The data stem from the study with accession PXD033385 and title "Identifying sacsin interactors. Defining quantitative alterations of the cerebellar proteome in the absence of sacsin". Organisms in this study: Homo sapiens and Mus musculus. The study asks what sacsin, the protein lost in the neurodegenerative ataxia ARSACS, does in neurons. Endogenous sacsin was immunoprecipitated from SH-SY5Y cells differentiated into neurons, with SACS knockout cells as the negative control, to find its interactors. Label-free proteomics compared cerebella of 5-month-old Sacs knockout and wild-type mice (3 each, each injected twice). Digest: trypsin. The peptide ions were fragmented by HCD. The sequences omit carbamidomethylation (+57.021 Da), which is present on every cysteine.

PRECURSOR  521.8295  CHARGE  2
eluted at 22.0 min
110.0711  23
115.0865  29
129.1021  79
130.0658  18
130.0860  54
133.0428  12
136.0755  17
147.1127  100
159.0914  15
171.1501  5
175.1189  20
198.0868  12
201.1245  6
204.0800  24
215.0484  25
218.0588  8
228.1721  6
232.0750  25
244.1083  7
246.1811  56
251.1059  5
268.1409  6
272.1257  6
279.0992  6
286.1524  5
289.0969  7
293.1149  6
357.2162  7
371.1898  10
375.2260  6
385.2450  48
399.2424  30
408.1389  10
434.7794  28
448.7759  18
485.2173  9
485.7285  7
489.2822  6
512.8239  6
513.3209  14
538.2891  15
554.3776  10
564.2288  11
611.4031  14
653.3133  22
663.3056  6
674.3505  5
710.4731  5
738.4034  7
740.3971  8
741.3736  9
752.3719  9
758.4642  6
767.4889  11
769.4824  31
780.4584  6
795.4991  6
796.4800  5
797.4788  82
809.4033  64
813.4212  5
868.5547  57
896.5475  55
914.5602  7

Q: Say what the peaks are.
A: {"y1 +K": 147.11, "y2 +V": 246.18, "y4 +GW": 489.28, "y8": 914.56, "b5": 554.38, "b6 +G": 611.40, "b7 +W": 797.48, "b7(2+)": 399.24, "b8 +V": 896.55, "b8(2+)": 448.78, "y1-H2O": 129.10, "y1-NH3": 130.09, "y2-H2O": 228.17, "b7-NH3": 780.46, "a7": 769.48, "a8": 868.55, "precursor-H2O(2+)": 512.82, "precursor-NH3(2+)": 513.32, "imm W": 159.09}

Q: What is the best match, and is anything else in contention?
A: KRGLVGWVK
Assignment confidence: almost certain

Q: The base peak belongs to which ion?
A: The peak at m/z 147.1127 belongs to y1, i.e. the last residue (K), charge 1+.

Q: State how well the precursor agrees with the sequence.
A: The m/z calculates to 521.8296, so the error is -0.3 ppm.